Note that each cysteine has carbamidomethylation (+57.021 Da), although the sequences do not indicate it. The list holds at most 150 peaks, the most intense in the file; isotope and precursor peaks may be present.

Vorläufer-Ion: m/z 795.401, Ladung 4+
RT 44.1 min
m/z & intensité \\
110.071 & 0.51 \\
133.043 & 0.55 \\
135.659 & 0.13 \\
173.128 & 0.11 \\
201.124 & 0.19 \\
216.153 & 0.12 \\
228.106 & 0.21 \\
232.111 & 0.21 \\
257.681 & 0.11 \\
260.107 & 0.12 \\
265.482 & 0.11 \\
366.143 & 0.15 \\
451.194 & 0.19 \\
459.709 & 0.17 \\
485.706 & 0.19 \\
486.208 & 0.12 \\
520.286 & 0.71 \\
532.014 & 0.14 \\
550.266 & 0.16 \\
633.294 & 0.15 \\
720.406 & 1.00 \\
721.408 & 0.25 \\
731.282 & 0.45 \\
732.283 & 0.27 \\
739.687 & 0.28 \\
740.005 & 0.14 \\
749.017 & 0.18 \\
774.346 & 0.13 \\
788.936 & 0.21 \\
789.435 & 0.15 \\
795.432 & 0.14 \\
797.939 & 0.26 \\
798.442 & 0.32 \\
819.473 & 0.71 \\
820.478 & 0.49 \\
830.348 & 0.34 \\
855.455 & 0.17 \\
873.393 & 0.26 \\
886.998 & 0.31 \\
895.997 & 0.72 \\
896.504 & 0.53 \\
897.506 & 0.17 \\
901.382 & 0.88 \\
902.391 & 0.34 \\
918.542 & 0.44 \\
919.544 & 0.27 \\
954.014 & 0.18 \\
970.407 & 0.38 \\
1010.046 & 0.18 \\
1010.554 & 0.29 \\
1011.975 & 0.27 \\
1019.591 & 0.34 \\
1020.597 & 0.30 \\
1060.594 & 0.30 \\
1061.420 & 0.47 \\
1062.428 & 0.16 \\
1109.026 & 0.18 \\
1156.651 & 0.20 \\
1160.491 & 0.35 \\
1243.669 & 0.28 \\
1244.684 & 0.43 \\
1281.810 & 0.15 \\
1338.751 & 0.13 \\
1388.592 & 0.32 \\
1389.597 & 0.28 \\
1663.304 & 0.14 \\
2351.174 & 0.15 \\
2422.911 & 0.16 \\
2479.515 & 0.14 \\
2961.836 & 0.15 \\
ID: SCRPN(+0.98)DVACVLDPVHTISHTVVSLPTFR (highly likely)
Mods: deamidation on N5
Chemical formula: C137H220N40O43S2
Monoisotopic mass: 3177.5699 Da
Explained intensity: 74%
Residues whose order the peaks leave open: S1-D6, L11-D12, P13-V14, H15-I17, S23-L24, P25-R28
Explained peaks: 720.406 (y6) | 901.382 (b8) | 895.997 (y16²⁺) | 520.286 (y4) | 819.473 (y7) | 133.043 (C(cam) immonium) | 896.504 (y16²⁺ iso1) | 110.071 (H immonium) | 820.478 (y7 iso1) | 1061.420 (b9) | 731.282 (b6) | 918.542 (y8) | 1160.491 (b10) | 1019.591 (y9) | 830.348 (b7) | 902.391 (b8 iso1) | 1388.592 (b12) | 798.442 (y14²⁺ iso1) | 886.998 (y16-H2O²⁺) | 1020.597 (y9 iso1) | 1010.554 (y18²⁺ iso1) | 1243.669 (y11) | 1389.597 (b12 iso1) | 732.283 (b6 iso1) | 1011.975 (b18²⁺) | 919.544 (y8 iso1) | 797.939 (y14²⁺) | 873.393 (a8) | 721.408 (y6 iso1) | 232.111 (internal-CV-CO) | 788.936 (y14-H2O²⁺) | 1156.651 (y10) | 201.124 (internal-IS) | 451.194 (b8²⁺) | 1010.046 (y18²⁺) | 1062.428 (b9 iso1) | 789.435 (y14-H2O²⁺ iso1) | 366.143 (b6²⁺) | 1338.751 (y12-H2O) | 260.107 (internal-CV) | 173.128 (internal-IS-CO)

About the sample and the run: For digestion, trypsin was used. Instrument of acquisition: Q Exactive.